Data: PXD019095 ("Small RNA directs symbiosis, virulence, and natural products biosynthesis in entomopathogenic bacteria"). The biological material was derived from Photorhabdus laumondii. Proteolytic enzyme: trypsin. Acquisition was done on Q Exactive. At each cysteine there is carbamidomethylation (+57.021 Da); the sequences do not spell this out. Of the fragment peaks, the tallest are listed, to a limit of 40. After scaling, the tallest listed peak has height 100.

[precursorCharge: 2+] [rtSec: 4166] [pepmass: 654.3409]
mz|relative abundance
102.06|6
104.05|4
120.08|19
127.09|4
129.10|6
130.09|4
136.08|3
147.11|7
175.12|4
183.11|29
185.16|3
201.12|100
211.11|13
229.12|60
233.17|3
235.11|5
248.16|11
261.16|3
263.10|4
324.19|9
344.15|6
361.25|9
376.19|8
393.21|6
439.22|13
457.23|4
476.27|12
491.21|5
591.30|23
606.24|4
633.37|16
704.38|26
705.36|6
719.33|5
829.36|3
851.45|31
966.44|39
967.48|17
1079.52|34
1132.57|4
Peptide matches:
1. EVLDFLN[Deamidated]DLTK	near certain, 99%
Elemental formula: C59H94N12O21; Calculated mass: 1306.6656 Da; Error: +1.2 ppm; Protein match: oligopeptidase A (prlC, A0A6L9JNL0); Species: Photorhabdus laumondii; Order taken from the database: E1-V2, L3-D4
Identified fragments:
147.11	y1 +K
248.16	y2 +T
361.25	y3 +L
476.27	y4 +D
591.30	y5 +N[Deamidated]
704.38	y6 +L
851.45	y7 +F
229.12	b2 +EV
457.23	b4 +LD
129.10	y1-H2O
130.09	y1-NH3
211.11	b2-H2O
324.19	b3-H2O
439.22	b4-H2O
102.06	a1
201.12	a2
233.17	internal FL-CO
235.11	internal DF-CO
261.16	internal FL
263.10	internal DF
344.15	internal LN[Deamidated]D
376.19	internal LDF
491.21	internal DFLN[Deamidated]
120.08	F immonium